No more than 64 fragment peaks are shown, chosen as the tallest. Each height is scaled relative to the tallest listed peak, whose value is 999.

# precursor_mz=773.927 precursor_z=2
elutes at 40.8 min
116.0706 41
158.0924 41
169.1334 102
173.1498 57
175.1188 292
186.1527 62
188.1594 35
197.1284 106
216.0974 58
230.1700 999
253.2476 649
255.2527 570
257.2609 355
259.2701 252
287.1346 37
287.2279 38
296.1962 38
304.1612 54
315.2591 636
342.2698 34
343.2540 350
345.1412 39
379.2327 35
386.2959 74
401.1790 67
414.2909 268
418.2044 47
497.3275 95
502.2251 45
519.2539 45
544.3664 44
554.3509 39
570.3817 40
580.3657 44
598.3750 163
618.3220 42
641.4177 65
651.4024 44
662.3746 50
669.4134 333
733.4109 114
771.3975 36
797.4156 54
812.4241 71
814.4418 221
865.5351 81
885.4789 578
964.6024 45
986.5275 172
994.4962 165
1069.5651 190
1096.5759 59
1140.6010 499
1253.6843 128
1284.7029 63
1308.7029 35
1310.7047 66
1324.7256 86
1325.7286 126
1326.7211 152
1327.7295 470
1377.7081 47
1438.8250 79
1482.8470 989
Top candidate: [TMT6plex]-IAM[Oxidation]TAPVVTNER
How sure: 0.99
Calculated mass: 1545.8388 Da; Backbone bonds with an ion: 10 of 11; Protein match: SOUL heme-binding family protein (KIW84_076631, A0A9D4VYD1); Location: 118-129; Taxon: Pisum sativum; Measured neutral mass: 1545.839 Da; Order not shown by the fragments: P6-V7
Marked peaks:
116.0706 41 = none
158.0924 41 = y1-NH3
169.1334 102 = none
173.1498 57 = none
175.1188 292 = y1
186.1527 62 = none
188.1594 35 = none
197.1284 106 = none
216.0974 58 = none
230.1700 999 = intact tag
253.2476 649 = none
255.2527 570 = none
257.2609 355 = none
259.2701 252 = none
287.1346 37 = y2-NH3
287.2279 38 = none
296.1962 38 = internal-PVV
304.1612 54 = y2
315.2591 636 = a1
342.2698 34 = none
343.2540 350 = b1
345.1412 39 = internal-TNE
379.2327 35 = none
386.2959 74 = a2
401.1790 67 = y3-NH3
414.2909 268 = b2
418.2044 47 = y3
497.3275 95 = b3-CH4SO
502.2251 45 = y4-NH3
519.2539 45 = y4
544.3664 44 = none
554.3509 39 = none
570.3817 40 = none
580.3657 44 = none
598.3750 163 = b4-CH4SO
618.3220 42 = y5
641.4177 65 = none
651.4024 44 = none
662.3746 50 = b4
669.4134 333 = b5-CH4SO
733.4109 114 = b5
771.3975 36 = none
797.4156 54 = y7-NH3
812.4241 71 = none
814.4418 221 = y7
865.5351 81 = b7-CH4SO
885.4789 578 = y8
964.6024 45 = b8-CH4SO
986.5275 172 = y9
994.4962 165 = none
1069.5651 190 = y10-CH4SO
1096.5759 59 = none
1140.6010 499 = y11-CH4SO
1253.6843 128 = none
1284.7029 63 = none
1308.7029 35 = none
1310.7047 66 = none
1324.7256 86 = none
1325.7286 126 = none
1326.7211 152 = none
1327.7295 470 = none
1377.7081 47 = none
1438.8250 79 = none
1482.8470 989 = none

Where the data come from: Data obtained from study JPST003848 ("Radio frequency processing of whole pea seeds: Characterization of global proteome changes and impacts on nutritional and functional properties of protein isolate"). Taxon: Lathyrus oleraceus subsp. oleraceus. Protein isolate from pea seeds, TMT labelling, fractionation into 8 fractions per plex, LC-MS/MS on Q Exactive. Sample conditions: material: seed protein isolate. The digestion used trypsin. These spectra were measured on Q Exactive.